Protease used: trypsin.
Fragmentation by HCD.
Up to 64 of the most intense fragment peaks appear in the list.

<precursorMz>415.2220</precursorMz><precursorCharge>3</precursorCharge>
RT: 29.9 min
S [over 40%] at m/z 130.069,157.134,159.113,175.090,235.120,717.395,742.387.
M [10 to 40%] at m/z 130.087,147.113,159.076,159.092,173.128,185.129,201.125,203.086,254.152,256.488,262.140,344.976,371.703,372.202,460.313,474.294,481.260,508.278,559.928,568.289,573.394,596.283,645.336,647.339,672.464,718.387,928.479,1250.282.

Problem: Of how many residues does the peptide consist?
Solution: A total of 11 residues.

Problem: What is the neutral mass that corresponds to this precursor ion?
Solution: Multiplying (m/z − 1.00728) by 3 gives a neutral mass of 1242.644 Da.

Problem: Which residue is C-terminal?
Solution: K, that is, lysine.

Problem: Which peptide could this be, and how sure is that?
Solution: MALSVPHFVDK (99%)

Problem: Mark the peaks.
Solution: {"147.113": "y1", "262.140": "y2", "508.278": "y4", "645.336": "y5", "742.387": "y6", "371.703": "y6++", "928.479": "y8", "203.086": "b2", "130.087": "y1-NH3", "175.090": "a2", "481.260": "internal VPHF", "596.283": "internal PHFVD"}

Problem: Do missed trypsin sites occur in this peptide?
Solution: Zero missed sites.

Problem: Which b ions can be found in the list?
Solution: b2.